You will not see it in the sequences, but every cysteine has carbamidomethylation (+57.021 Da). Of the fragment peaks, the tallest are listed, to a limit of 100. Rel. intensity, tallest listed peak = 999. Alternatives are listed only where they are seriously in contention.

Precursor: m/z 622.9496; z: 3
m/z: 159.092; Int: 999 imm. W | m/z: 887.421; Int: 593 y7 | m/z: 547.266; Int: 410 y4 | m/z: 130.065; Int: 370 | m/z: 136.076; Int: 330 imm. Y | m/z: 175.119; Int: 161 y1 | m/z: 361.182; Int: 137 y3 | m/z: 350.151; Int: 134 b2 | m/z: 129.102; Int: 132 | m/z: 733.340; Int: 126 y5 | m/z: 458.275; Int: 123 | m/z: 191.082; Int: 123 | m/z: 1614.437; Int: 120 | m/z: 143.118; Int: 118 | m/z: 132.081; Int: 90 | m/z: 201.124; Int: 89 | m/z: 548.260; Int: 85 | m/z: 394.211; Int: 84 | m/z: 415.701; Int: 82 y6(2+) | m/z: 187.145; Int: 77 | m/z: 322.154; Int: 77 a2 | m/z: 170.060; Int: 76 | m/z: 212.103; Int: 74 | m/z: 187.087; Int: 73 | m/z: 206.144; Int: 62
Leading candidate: YWTAANSWGPWWGER (almost certain)
Precursor error: -0.2 ppm
Matched intensity: 64%
Bond coverage: 7 of 14
Residues whose order the peaks leave open: Y1-W2, T3-W8, G13-E14

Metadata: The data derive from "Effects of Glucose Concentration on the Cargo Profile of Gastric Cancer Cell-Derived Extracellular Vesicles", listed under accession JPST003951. Taxon: Mus musculus. Sample details: strain: GAN-KP gastric cancer cells; material: extracellular vesicles from conditioned medium. Digestion enzyme: trypsin. Spectra from Q Exactive.